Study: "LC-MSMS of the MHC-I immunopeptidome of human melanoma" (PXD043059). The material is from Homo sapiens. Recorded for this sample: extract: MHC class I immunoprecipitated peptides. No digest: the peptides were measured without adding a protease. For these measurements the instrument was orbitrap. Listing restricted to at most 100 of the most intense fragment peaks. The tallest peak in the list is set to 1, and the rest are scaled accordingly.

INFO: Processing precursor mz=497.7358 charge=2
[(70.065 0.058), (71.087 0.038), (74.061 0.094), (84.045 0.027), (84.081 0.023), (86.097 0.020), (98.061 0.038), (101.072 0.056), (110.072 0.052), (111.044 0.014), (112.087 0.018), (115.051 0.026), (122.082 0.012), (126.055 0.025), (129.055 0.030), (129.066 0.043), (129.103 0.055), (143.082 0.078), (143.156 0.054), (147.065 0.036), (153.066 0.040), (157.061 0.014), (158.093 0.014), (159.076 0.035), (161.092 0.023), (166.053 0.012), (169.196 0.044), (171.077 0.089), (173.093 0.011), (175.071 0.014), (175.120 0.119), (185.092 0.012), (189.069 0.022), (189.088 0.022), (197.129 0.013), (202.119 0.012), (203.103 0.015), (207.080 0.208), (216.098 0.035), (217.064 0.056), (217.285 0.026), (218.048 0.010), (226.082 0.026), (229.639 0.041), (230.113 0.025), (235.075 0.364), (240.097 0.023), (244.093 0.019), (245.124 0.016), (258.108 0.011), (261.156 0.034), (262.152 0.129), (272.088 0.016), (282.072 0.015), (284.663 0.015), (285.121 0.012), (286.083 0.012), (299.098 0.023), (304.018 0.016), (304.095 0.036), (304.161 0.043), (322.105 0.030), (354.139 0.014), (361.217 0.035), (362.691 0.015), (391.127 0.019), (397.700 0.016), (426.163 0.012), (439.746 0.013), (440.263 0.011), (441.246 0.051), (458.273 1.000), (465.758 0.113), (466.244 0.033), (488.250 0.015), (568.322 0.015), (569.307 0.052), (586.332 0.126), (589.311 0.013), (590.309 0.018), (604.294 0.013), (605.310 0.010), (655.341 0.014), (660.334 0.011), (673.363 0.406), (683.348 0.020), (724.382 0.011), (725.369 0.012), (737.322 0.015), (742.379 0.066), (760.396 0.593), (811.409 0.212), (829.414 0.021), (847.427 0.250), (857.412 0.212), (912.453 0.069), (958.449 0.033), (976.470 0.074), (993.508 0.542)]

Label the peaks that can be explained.
175.12 y1 +R, 262.15 y2 +S, 361.22 y3 +V, 458.27 y4 +P, 229.64 y4^2, 586.33 y5 +Q, 673.36 y6 +S, 760.40 y7 +S, 847.43 y8 +S, 235.08 b2 +M(ox)S, 322.11 b3 +S, 158.09 y1-NH3, 245.12 y2-NH3, 440.26 y4-H2O, 441.25 y4-NH3, 568.32 y5-H2O, 569.31 y5-NH3, 284.66 y5-H2O^2, 742.38 y7-H2O, 829.41 y8-H2O, 171.08 b2-CH4SO, 217.06 b2-H2O, 258.11 b3-CH4SO, 304.10 b3-H2O, 391.13 b4-H2O, 207.08 a2, 157.06 int. SS-H2O, 175.07 int. SS, 197.13 int. PV, 216.10 int. SQ, 70.07 imm(P), 84.05 imm(Q-NH3), 101.07 imm(Q), 112.09 imm(R-NH3)

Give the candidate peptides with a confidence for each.
1) M(ox)SSSQPVSR (confidence 0.99)